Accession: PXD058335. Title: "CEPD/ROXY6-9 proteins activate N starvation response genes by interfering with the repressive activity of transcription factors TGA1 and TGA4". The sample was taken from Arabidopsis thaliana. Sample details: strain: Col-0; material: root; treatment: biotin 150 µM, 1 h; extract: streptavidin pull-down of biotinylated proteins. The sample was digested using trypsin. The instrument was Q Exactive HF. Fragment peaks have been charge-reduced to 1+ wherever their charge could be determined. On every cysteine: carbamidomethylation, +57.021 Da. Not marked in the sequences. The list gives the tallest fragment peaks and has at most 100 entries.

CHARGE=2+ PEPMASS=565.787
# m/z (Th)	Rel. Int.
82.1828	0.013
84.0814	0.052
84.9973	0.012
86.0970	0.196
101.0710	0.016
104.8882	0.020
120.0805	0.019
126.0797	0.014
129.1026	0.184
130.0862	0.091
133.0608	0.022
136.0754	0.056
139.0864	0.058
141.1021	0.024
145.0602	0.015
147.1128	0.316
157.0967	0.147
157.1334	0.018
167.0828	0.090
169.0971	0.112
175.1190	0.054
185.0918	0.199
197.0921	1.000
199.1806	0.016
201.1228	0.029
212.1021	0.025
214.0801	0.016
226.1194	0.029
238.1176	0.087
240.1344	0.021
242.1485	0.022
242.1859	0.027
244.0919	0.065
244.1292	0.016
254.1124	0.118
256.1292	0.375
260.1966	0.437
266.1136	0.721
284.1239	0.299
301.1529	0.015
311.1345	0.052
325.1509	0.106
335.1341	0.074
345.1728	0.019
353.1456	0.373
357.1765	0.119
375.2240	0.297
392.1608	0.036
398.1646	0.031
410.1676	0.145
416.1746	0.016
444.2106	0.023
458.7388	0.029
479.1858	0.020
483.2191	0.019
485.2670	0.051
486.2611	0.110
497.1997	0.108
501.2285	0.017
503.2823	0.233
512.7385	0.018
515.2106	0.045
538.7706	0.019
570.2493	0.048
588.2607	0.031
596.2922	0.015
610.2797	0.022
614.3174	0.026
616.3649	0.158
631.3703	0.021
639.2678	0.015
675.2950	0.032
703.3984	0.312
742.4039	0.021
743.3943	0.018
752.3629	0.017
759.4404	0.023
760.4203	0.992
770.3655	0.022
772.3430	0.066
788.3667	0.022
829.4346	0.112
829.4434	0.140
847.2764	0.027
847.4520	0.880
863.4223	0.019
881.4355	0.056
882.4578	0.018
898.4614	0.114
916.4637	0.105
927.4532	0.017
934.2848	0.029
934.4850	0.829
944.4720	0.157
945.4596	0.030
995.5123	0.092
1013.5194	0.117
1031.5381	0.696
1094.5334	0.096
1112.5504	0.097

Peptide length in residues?
Residues: 11.

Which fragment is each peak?
y1 +K = 147.11, y2 +L = 260.20, y3 +D = 375.22, y4 +Q = 503.28, y5 +I = 616.36, y6 +S = 703.40, y7 +G = 760.42, y8 +S = 847.45, y9 +S = 934.49, y10 +P = 1031.54, b2 +(+27.99)-AP = 197.09, b3 +S = 284.12, b6 +SGS = 515.21, y1-H2O = 129.10, y1-NH3 = 130.09, y2-H2O = 242.19, y4-H2O = 485.27, y4-NH3 = 486.26, y7-H2O = 742.40, y7-NH3 = 743.39, y8-H2O = 829.44, y9-H2O 2+ = 458.74, y10-H2O = 1013.52, b3-H2O = 266.11, b4-H2O = 353.15, b5-H2O = 410.17, b6-H2O = 497.20, b7-H2O = 610.28, a2 = 169.10, a3 = 256.13, int SG = 145.06, int PS-CO = 157.10, int PS-H2O = 167.08, int PS = 185.09, int SI = 201.12, int IQ = 242.15, int QD = 244.09, int IQD = 357.18, int PSSGS = 416.17, int SIQD = 444.21, imm. K-NH3 = 84.08, imm. L/I = 86.10, imm. Q = 101.07

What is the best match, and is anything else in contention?
(+27.99)-APSSGSIQDLK (prob. 90%)

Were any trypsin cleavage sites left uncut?
No missed sites.